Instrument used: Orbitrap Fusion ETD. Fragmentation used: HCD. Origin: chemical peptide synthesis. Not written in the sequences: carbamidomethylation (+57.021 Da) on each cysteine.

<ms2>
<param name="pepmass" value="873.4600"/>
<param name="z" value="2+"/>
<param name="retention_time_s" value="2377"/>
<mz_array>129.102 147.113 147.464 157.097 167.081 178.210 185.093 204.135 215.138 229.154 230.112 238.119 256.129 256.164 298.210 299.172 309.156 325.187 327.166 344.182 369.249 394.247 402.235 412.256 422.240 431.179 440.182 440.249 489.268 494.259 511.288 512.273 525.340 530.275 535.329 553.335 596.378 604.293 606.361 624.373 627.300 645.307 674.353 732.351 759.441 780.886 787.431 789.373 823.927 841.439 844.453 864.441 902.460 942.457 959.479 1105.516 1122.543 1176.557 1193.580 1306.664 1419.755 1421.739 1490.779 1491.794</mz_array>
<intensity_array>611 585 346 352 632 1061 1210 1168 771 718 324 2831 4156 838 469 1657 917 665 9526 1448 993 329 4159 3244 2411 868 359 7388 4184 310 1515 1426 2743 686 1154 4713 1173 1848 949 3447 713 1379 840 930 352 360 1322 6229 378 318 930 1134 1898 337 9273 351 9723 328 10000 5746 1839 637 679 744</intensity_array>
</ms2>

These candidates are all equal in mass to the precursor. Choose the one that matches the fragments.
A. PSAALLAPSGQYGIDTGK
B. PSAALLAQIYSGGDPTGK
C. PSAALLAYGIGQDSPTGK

Option: C; peptide: PSAALLAYGIGQDSPTGK. Looking at matched b and y ions, we get 13 for A, 14 for B and 22 for C.

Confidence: confident
Ions assigned: y12+ = 1193.580, y11+ = 1122.543, b4+ = 327.166, y10+ = 959.479, b5+ = 440.249, y8+ = 789.373, y13+ = 1306.664, b6+ = 553.335, y5+ = 489.268, y4+ = 402.235, b3+ = 256.129, b7+ = 624.373, a5+ = 412.256, b3-H2O+ = 238.119, a6+ = 525.340, b5-H2O+ = 422.240, y9+ = 902.460, y6+ = 604.293, y14+ = 1419.755, a4+ = 299.172, b8+ = 787.431, b2+ = 185.093, a7+ = 596.378, y2+ = 204.135, b6-H2O+ = 535.329, internal AALL = 369.249, b7-H2O+ = 606.361, b9+ = 844.453, y7+ = 732.351, b4-H2O+ = 309.156, internal AAL = 256.164, y15+ isotope = 1491.794, y15+ = 1490.779, b2-H2O+ = 167.081, y1-H2O+ = 129.102, y1+ = 147.113, internal ALL = 298.210, a8+ = 759.441, a2+ = 157.097, y11-NH3+ = 1105.516, y10-NH3+ = 942.457, y12-NH3+ = 1176.557, internal SAA = 230.112